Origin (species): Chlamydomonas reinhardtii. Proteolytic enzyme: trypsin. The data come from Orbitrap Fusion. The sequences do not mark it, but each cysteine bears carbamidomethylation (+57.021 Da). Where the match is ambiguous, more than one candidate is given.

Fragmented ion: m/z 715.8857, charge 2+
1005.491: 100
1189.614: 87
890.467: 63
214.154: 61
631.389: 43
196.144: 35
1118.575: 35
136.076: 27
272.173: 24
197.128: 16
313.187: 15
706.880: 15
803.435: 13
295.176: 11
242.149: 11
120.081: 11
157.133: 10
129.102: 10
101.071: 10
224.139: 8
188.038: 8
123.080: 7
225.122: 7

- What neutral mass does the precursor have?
  The m/z less the proton mass (1.00728), all multiplied by 2, is 1429.757 Da.

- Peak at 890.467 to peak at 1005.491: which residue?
  Gap of 115.024 observed, consistent with residue mass 115.027 for aspartate (D).

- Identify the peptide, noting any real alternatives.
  {"QIAIDSGDVFIPR": "99%"}

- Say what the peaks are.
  {"101.071": "a1", "120.081": "Imm-F", "214.154": "a2", "224.139": "b2-H2O", "225.122": "b2-NH3", "242.149": "b2", "272.173": "y2", "295.176": "b3-H2O", "313.187": "b3", "631.389": "y5", "706.880": "precursor-H2O(2+)", "803.435": "y7", "890.467": "y8", "1005.491": "y9", "1118.575": "y10", "1189.614": "y11"}

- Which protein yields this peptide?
  H(+)-transporting two-sector ATPase (CHLRE_10g461050v5, A8I164), residues 102 to 114.

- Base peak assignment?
  The peak at m/z 1005.491 belongs to y9, i.e. the last 9 residues (DSGDVFIPR), charge 1+.